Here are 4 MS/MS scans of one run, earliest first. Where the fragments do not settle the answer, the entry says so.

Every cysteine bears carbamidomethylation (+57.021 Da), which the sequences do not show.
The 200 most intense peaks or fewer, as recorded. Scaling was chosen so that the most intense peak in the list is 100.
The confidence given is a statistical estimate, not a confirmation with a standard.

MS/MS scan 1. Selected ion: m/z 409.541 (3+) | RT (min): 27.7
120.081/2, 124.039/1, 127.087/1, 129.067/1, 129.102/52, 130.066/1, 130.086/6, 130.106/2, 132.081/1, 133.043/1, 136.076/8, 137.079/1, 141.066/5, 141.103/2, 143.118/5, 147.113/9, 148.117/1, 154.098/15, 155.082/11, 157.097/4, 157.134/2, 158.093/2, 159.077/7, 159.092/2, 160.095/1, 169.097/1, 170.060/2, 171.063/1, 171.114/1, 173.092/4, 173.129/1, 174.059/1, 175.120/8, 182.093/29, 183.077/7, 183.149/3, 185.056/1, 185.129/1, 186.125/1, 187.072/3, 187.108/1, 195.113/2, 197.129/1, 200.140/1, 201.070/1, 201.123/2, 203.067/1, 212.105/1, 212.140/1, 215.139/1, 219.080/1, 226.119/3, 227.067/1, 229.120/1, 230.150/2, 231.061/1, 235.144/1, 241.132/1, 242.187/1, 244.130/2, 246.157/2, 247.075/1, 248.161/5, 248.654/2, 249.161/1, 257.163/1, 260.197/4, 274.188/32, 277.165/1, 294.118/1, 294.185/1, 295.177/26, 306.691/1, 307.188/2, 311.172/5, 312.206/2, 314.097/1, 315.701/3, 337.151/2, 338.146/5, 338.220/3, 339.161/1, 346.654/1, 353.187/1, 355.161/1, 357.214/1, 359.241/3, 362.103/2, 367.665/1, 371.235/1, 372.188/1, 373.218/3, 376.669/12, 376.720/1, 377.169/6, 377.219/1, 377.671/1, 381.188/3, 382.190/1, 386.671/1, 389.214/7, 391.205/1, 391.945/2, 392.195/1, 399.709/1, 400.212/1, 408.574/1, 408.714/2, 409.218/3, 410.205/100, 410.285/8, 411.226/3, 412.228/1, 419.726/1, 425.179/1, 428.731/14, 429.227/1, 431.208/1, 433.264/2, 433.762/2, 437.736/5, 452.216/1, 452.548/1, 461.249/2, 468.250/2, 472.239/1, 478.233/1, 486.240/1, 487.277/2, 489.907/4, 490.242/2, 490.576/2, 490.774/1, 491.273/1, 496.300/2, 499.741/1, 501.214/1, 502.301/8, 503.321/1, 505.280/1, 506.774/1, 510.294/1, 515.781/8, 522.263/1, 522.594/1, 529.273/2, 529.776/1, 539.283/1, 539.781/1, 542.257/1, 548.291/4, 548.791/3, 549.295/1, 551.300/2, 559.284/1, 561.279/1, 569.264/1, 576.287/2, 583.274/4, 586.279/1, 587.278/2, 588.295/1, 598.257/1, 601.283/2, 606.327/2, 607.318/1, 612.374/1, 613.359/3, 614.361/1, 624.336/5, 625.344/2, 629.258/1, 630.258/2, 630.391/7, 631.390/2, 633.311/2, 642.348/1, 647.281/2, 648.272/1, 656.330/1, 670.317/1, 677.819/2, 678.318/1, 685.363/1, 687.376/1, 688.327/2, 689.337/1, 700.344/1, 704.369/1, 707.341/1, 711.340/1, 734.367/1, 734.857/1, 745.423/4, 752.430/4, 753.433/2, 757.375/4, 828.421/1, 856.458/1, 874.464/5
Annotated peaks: 129.10 -> y1-H2O, 147.11 -> y1, 136.08 -> imm Y, 130.09 -> y1-NH3, 624.34 -> y5, 248.16 -> y2, 548.29 -> y9^2, 752.43 -> y6, 411.23 -> y3, 548.79 -> y9^2+i, 433.26 -> y7^2, 433.76 -> y7^2+i, 606.33 -> y5-H2O, 753.43 -> y6+i, 625.34 -> y5+i, 230.15 -> y2-H2O, 130.11 -> y1-H2O+i, 362.10 -> b3, 539.78 -> y9-NH3^2, 219.08 -> a2, 376.72 -> y6^2, 247.08 -> b2, 490.77 -> y8^2, 510.29 -> y4, 539.28 -> y9-H2O^2, 491.27 -> y8^2+i, 549.30 -> y9^2+2i, 148.12 -> y1+i, 412.23 -> y3+i, 377.22 -> y6^2+i, 137.08 -> imm Y+i
First choice: MDDIKNVYTK
How sure: 90%
Theoretical neutral mass: 1225.6013 Da
Neutral mass: 1225.601 Da
Stretches of unproven order: none

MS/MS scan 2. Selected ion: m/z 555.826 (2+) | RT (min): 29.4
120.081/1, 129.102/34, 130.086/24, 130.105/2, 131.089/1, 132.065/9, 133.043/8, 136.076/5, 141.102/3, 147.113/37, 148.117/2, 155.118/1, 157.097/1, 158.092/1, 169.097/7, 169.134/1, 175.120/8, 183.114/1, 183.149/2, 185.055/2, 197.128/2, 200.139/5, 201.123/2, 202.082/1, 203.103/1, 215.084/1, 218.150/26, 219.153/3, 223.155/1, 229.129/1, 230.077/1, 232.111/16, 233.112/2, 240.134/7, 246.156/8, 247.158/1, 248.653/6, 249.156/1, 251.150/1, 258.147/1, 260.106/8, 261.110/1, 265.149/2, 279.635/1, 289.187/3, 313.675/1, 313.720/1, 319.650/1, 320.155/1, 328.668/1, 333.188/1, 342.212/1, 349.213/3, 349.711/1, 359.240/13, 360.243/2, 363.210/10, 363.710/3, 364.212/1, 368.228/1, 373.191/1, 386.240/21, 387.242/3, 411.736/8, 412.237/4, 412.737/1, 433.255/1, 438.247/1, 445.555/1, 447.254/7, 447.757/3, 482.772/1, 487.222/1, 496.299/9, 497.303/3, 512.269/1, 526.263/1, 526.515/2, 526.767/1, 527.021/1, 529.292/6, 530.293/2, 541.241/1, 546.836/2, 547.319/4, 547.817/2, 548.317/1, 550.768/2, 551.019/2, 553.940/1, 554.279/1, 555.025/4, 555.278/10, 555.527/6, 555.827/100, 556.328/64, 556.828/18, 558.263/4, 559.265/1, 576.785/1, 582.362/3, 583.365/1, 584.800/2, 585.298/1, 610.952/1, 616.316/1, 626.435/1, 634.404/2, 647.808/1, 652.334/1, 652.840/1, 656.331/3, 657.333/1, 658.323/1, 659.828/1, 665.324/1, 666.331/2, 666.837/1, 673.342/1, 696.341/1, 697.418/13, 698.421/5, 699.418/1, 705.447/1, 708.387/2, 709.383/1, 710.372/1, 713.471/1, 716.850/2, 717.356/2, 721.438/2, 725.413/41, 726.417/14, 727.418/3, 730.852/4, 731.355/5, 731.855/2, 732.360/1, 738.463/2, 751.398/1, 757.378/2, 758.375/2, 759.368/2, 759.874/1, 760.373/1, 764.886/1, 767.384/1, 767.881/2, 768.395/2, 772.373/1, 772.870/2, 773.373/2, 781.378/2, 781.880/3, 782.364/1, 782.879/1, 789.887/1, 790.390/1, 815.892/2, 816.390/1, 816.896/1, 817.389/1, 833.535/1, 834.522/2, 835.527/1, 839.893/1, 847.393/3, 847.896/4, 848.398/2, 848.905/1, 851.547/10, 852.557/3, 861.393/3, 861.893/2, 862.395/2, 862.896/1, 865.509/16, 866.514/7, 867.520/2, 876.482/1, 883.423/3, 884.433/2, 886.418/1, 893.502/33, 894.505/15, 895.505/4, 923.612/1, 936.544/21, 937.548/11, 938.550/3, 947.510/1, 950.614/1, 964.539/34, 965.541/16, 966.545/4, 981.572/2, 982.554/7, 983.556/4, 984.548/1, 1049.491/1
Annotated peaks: 555.83 -> prec^2, 556.33 -> prec^2+i, 725.41 -> b6, 147.11 -> y1, 964.54 -> b9, 129.10 -> y1-H2O, 893.50 -> b8, 218.15 -> y2, 130.09 -> y1-NH3, 936.54 -> a9, 386.24 -> y4, 556.83 -> prec^2+2i, 232.11 -> a2, 865.51 -> a8, 965.54 -> b9+i, 894.51 -> b8+i, 726.42 -> b6+i, 697.42 -> a6, 937.55 -> a9+i, 851.55 -> y8, 363.21 -> b6^2, 133.04 -> a1, 260.11 -> b2, 411.74 -> b7^2, 169.10 -> int(PA), 866.51 -> a8+i, 240.13 -> int(PAA), 447.25 -> b8^2, 529.29 -> b4, 200.14 -> y2-H2O, 698.42 -> a6+i, 966.55 -> b9+2i, 895.51 -> b8+2i, 412.24 -> b7^2+i, 852.56 -> y8+i, 387.24 -> y4+i, 582.36 -> y6, 447.76 -> b8^2+i, 363.71 -> b6^2+i, 727.42 -> b6+2i, 141.10 -> int(PA-CO), 938.55 -> a9+2i, 289.19 -> y3, 219.15 -> y2+i, 738.46 -> y7, 834.52 -> y8-NH3, 130.11 -> y1-H2O+i, 530.29 -> b4+i, 867.52 -> a8+2i, 148.12 -> y1+i, 708.39 -> b6-NH3, 201.12 -> y2-NH3, 721.44 -> y7-NH3, 197.13 -> int(PV), 313.68 -> b5^2, 373.19 -> b3, 512.27 -> b4-NH3, 876.48 -> b8-NH3, 368.23 -> y4-H2O, 482.77 -> b9^2, 835.53 -> y8-NH3+i, 169.13 -> int(PV-CO), 583.37 -> y6+i, 131.09 -> y1-NH3+i, 950.61 -> y9, 412.74 -> b7^2+2i, 947.51 -> b9-NH3, 438.25 -> b8-H2O^2, 261.11 -> b2+i, 699.42 -> a6+2i, 364.21 -> b6^2+2i
First choice: CVIRPVPAAK
How sure: 99%
Theoretical neutral mass: 1109.6379 Da
Protein: Cystatin fetuin-B-type domain-containing protein (A0A8P4G3X5)
Neutral mass: 1109.637 Da
Stretches of unproven order: none

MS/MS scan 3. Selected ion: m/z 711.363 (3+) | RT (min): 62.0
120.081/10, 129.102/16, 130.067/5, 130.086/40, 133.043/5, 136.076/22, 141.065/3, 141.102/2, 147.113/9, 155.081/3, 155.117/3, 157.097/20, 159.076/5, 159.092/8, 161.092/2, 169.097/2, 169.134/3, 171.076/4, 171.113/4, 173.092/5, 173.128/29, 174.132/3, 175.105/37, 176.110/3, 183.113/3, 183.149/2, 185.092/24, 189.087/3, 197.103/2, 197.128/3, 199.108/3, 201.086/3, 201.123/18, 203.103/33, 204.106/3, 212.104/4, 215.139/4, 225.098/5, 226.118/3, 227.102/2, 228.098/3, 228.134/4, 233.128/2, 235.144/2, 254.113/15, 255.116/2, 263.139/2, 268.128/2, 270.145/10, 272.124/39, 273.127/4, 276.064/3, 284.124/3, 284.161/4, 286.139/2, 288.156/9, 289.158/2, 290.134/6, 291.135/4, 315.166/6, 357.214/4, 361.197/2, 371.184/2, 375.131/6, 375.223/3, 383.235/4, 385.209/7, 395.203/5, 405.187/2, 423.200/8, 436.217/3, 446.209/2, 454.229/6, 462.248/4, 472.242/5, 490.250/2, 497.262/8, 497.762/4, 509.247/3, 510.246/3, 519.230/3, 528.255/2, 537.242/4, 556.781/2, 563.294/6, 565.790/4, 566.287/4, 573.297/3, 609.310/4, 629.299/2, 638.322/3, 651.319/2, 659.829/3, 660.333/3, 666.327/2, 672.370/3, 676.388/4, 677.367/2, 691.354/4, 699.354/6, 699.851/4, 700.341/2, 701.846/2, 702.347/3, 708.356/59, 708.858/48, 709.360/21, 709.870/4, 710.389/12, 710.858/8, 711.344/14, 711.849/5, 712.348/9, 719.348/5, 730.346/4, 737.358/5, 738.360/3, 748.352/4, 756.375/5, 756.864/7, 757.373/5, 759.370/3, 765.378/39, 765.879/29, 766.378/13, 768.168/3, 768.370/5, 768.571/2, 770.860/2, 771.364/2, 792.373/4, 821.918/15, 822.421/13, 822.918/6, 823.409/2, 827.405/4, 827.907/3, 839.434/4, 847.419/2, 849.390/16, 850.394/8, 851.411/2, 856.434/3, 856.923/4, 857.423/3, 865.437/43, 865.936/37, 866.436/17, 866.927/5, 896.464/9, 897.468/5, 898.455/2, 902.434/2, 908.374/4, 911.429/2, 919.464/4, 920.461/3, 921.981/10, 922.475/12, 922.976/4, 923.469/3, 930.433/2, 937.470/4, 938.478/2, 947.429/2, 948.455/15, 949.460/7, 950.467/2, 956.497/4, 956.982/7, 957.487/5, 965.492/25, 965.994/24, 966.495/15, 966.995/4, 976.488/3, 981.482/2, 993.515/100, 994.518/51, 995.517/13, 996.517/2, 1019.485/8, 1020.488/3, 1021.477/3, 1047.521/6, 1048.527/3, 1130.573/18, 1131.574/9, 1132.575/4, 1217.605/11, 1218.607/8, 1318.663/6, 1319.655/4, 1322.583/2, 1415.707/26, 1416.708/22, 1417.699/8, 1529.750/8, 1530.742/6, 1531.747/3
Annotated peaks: 993.52 -> y8, 708.36 -> y12^2, 994.52 -> y8+i, 708.86 -> y12^2+i, 865.44 -> y15^2, 272.12 -> b3-H2O, 765.38 -> y13^2, 865.94 -> y15^2+i, 175.11 -> a2, 203.10 -> b2, 173.13 -> int(SL-CO), 765.88 -> y13^2+i, 1415.71 -> y12, 965.49 -> y17^2, 185.09 -> b2-H2O, 965.99 -> y17^2+i, 136.08 -> imm Y, 1416.71 -> y12+i, 709.36 -> y12^2+2i, 1130.57 -> y9, 201.12 -> int(SL), 866.44 -> y15^2+2i, 966.50 -> y17^2+2i, 821.92 -> y14^2, 766.38 -> y13^2+2i, 822.42 -> y14^2+i, 995.52 -> y8+2i, 922.48 -> y16^2+i, 1217.61 -> y10, 270.15 -> int(SLS-H2O), 921.98 -> y16^2, 1131.57 -> y9+i, 896.46 -> y7, 288.16 -> int(SLS), 1218.61 -> y10+i, 497.26 -> y8^2, 159.09 -> imm W, 423.20 -> int(PTSH), 1417.70 -> y12+2i, 1529.75 -> y13, 956.98 -> y17-NH3^2, 756.86 -> y13-NH3^2, 385.21 -> b4-H2O, 1530.74 -> y13+i, 822.92 -> y14^2+2i, 563.29 -> y4, 315.17 -> int(SIN), 290.13 -> b3, 1318.66 -> y11, 957.49 -> y17-NH3^2+i, 225.10 -> int(SH), 472.24 -> b5-H2O, 897.47 -> y7+i, 756.38 -> y13-H2O^2, 922.98 -> y16^2+2i, 566.29 -> y9^2+i, 827.41 -> b16-NH3^2, 1319.66 -> y11+i, 273.13 -> b3-H2O+i, 956.50 -> y17-H2O^2, 565.79 -> y9^2, 212.10 -> int(NP), 1132.58 -> y9+2i, 609.31 -> y10^2, 171.11 -> int(PT-CO), 497.76 -> y8^2+i, 228.13 -> int(IN), 462.25 -> y3, 171.08 -> int(TS-H2O), 839.43 -> y6, 215.14 -> int(LT), 967.00 -> y17^2+3i, 856.92 -> y15-NH3^2, 189.09 -> int(TS), 856.43 -> y15-H2O^2, 176.11 -> a2+i, 197.13 -> int(LT-H2O), 638.32 -> b13-H2O^2, 660.33 -> y11^2+i, 155.08 -> int(PG), 659.83 -> y11^2, 1531.75 -> y13+2i, 857.42 -> y15-NH3^2+i, 976.49 -> y8-NH3, 204.11 -> b2+i, 827.91 -> b16-NH3^2+i, 183.11 -> int(SL-H2O), 174.13 -> int(SL-CO)+i, 199.11 -> int(PT), 996.52 -> y8+3i, 161.09 -> int(TS-CO), 268.13 -> int(PTS-H2O), 197.10 -> int(SH-CO), 651.32 -> y11-NH3^2, 490.25 -> b5, 361.20 -> y2, 556.78 -> y9-H2O^2, 898.46 -> b9-NH3, 286.14 -> int(PTS), 289.16 -> int(SLS)+i
First choice: TTSLSINPTSHPGYLTTWR
How sure: 75%
Neutral mass: 2131.067 Da

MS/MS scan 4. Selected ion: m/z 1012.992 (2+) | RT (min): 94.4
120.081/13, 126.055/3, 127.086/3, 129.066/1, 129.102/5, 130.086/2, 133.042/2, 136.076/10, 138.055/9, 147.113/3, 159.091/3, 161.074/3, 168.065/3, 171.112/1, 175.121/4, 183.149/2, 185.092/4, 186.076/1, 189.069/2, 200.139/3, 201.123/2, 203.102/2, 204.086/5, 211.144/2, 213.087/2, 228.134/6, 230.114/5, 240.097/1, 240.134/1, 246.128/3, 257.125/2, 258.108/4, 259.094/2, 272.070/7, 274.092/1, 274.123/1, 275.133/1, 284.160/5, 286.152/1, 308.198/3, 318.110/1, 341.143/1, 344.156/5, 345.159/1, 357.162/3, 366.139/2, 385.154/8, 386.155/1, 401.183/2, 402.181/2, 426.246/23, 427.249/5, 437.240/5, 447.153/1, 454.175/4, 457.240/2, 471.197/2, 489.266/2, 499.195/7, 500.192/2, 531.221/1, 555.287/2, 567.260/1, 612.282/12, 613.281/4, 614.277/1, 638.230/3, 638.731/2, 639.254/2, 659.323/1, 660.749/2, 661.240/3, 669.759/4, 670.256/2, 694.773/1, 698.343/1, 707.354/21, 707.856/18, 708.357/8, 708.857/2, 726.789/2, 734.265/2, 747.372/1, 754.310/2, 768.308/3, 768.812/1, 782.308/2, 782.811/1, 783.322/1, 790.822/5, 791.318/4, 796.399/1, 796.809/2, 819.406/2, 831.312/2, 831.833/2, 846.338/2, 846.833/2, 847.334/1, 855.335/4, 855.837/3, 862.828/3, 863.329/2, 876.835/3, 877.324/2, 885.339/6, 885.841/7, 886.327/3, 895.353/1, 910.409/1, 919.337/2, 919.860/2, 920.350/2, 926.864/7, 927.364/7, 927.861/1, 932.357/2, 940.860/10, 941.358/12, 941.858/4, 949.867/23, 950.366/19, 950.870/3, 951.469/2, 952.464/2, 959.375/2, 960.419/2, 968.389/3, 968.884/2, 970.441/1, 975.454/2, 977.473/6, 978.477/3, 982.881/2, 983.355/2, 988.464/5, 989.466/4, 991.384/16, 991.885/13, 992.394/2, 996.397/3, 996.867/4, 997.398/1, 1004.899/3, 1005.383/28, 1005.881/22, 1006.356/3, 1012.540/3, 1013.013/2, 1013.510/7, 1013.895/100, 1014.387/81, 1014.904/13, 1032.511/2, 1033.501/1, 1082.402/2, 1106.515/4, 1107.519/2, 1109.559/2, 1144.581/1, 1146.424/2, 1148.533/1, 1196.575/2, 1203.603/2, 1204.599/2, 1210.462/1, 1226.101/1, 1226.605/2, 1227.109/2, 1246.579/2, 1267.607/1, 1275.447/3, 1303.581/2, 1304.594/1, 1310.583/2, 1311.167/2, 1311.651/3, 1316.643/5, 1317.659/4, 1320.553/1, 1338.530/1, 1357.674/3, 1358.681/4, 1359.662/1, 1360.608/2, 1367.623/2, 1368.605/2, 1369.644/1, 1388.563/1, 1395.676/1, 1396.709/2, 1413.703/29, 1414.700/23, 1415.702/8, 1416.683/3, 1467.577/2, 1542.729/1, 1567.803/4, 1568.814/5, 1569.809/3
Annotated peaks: 1413.70 -> y13, 1414.70 -> y13+i, 426.25 -> y4, 707.35 -> y13^2, 707.86 -> y13^2+i, 612.28 -> b5, 136.08 -> imm Y, 1415.70 -> y13+2i, 708.36 -> y13^2+2i, 385.15 -> b3-NH3, 499.20 -> b4, 272.07 -> b2-NH3, 977.47 -> y9, 437.24 -> int(PPIE), 1316.64 -> y12, 427.25 -> y4+i, 613.28 -> b5+i, 175.12 -> y1, 1106.52 -> y10, 978.48 -> y9+i, 308.20 -> int(LPP), 1107.52 -> y10+i, 555.29 -> y5, 402.18 -> b3, 133.04 -> a1, 819.41 -> y7, 708.86 -> y13^2+3i, 698.34 -> y13-H2O^2, 1395.68 -> y13-H2O, 386.16 -> b3-NH3+i
First choice: CQLN[-17.0265]LPPIEGTTYEPPGR
How sure: 50%
Could also be: CQ[-17.0265]LNLPPIEGTTYEPPGR, probability 25%
Neutral mass: 2023.969 Da

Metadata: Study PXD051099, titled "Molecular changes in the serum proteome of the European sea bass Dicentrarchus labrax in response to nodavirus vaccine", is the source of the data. The biological source of the sample is Dicentrarchus labrax. Digestion enzyme: trypsin. The experiment used Orbitrap Exploris 480 as its mass spectrometer.